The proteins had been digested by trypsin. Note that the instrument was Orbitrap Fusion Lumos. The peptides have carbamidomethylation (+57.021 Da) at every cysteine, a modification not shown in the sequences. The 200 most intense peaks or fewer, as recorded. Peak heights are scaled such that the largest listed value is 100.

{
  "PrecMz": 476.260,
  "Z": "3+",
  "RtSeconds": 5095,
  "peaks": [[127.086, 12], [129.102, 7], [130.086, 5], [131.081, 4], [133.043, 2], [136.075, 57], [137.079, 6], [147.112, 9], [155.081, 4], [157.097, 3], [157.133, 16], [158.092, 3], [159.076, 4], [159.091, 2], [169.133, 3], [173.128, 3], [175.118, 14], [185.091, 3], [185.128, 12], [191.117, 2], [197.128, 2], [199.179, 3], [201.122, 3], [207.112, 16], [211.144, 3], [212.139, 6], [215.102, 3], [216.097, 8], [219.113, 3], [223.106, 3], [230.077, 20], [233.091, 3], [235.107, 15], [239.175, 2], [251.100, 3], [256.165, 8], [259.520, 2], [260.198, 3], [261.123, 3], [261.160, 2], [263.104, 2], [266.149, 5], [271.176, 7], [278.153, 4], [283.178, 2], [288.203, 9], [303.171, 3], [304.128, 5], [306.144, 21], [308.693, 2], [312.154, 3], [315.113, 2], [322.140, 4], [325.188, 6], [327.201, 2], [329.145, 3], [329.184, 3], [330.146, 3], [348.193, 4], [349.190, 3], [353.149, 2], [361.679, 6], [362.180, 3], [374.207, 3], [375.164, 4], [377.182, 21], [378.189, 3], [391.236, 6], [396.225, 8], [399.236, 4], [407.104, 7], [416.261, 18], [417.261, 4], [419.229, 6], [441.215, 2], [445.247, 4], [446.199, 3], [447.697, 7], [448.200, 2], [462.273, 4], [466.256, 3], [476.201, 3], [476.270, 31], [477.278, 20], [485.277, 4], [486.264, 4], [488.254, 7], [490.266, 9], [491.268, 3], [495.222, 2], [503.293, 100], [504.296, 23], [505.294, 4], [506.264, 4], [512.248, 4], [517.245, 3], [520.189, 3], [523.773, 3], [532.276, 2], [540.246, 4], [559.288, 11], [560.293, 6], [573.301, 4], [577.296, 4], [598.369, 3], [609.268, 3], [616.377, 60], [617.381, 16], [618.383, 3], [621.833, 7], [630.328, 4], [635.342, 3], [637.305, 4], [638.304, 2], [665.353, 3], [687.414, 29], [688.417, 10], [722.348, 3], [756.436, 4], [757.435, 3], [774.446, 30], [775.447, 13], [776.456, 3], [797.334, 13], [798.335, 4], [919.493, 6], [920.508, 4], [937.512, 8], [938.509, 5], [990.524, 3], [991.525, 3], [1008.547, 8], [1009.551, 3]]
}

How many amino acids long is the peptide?
A total of 13 residues.

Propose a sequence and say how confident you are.
1. IAAYAYSALSQIR [99%]

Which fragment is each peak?
175.118 y1, 288.203 y2, 416.261 y3, 503.293 y4, 616.377 y5, 308.693 y5²⁺, 687.414 y6, 774.446 y7, 937.512 y8, 1008.547 y9, 185.128 b2, 256.165 b3, 419.229 b4, 490.266 b5, 158.092 y1-NH3, 271.176 y2-NH3, 399.236 y3-NH3, 486.264 y4-NH3, 598.369 y5-H2O, 756.436 y7-H2O, 919.493 y8-H2O, 991.525 y9-NH3, 722.348 b7-H2O, 157.133 a2, 391.236 a4, 462.273 a5, 131.081 internal SA-CO, 159.076 internal SA, 173.128 internal LS-CO, 201.122 internal LS, 207.112 internal AY-CO, 216.097 internal SQ, 223.106 internal YS-CO, 233.091 internal YS-H2O, 235.107 internal AY, 251.100 internal YS, 304.128 internal AYS-H2O, 306.144 internal AAY, 322.140 internal AYS, 329.184 internal LSQ, 377.182 internal AAYA, 136.075 immonium Y, 137.079 immonium Y M+1, 417.261 y3 M+1, 491.268 b5 M+1, 504.296 y4 M+1, 505.294 y4 M+2, 617.381 y5 M+1, 618.383 y5 M+2, 688.417 y6 M+1, 757.435 y7-H2O M+1, 775.447 y7 M+1, 776.456 y7 M+2, 938.509 y8 M+1, 1009.551 y9 M+1